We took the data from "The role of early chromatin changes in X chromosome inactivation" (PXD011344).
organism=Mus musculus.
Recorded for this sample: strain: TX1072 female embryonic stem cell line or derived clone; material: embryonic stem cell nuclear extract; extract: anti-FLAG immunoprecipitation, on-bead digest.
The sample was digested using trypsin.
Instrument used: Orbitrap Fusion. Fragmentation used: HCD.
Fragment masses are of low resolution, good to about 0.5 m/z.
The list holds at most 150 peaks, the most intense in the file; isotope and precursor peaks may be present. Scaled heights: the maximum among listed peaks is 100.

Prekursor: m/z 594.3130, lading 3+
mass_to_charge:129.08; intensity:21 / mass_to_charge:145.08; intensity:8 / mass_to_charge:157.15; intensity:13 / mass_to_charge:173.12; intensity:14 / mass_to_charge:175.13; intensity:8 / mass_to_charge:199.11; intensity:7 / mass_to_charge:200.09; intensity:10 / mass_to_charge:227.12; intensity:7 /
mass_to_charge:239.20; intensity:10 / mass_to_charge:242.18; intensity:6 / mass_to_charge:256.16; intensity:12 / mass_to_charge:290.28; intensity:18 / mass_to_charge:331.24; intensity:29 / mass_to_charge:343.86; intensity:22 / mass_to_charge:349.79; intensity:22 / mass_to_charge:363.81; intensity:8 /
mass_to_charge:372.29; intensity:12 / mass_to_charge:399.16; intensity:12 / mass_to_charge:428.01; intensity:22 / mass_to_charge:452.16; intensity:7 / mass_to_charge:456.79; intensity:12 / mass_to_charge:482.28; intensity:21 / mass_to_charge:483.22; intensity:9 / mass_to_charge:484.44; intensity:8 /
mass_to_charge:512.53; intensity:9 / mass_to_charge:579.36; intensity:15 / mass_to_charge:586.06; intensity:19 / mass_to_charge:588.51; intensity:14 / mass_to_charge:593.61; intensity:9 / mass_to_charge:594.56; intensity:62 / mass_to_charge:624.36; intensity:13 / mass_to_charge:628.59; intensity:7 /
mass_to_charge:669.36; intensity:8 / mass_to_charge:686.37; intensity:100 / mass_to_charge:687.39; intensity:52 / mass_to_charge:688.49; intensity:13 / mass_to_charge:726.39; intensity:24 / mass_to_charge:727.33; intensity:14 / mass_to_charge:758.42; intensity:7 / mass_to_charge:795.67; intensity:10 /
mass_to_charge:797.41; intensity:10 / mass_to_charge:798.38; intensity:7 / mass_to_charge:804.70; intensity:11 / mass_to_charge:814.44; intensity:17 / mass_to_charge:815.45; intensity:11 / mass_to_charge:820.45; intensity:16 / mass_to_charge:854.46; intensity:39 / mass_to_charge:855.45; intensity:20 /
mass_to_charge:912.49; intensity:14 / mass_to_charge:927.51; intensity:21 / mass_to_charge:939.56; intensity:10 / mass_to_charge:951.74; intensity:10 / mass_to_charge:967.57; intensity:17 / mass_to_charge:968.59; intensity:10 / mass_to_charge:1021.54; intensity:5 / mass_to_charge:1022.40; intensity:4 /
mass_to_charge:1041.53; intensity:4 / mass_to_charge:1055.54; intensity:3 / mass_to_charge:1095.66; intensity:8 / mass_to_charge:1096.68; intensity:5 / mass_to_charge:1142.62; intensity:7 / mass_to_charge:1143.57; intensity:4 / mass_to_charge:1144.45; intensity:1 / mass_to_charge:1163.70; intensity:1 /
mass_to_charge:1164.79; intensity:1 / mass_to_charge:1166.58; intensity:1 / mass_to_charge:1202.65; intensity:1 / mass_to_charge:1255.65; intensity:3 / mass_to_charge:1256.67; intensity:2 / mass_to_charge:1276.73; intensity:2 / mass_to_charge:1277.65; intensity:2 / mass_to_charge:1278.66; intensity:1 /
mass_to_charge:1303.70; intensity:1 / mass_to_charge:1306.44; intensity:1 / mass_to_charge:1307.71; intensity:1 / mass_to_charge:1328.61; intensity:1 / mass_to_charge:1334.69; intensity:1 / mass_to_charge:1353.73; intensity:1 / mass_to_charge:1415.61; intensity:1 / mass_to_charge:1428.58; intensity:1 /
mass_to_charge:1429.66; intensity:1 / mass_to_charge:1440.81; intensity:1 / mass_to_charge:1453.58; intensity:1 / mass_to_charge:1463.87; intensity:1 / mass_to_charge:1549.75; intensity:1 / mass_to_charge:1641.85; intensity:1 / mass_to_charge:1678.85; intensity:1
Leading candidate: VRPEPFQLQPNHYR 0.99
Mods: none | Calculated mass: 1779.9169 Da | From protein: APC membrane recruitment protein 1 (Amer1, Q7TS75) | Protein's organism: Mus musculus
Fragment assignments: 175.13 = y(1) +R, 686.37 = y(5), 343.86 = y(5)(2+), 814.44 = y(6) +Q, 927.51 = y(7) +L, 1055.54 = y(8) +Q, 1202.65 = y(9) +F, 256.16 = b(2) +VR, 129.08 = b(2)(2+), 482.28 = b(4) +PE, 579.36 = b(5) +P, 290.28 = b(5)(2+), 726.39 = b(6) +F, 363.81 = b(6)(2+), 854.46 = b(7) +Q, 428.01 = b(7)(2+), 967.57 = b(8) +L, 1095.66 = b(9) +Q, 157.15 = y(1)-H2O, 669.36 = y(5)-NH3, 797.41 = y(6)-NH3, 239.20 = b(2)-NH3, 483.22 = b(4) iso1, 687.39 = y(5) iso1, 727.33 = b(6) iso1, 815.45 = y(6) iso1, 855.45 = b(7) iso1, 968.59 = b(8) iso1, 1096.68 = b(9) iso1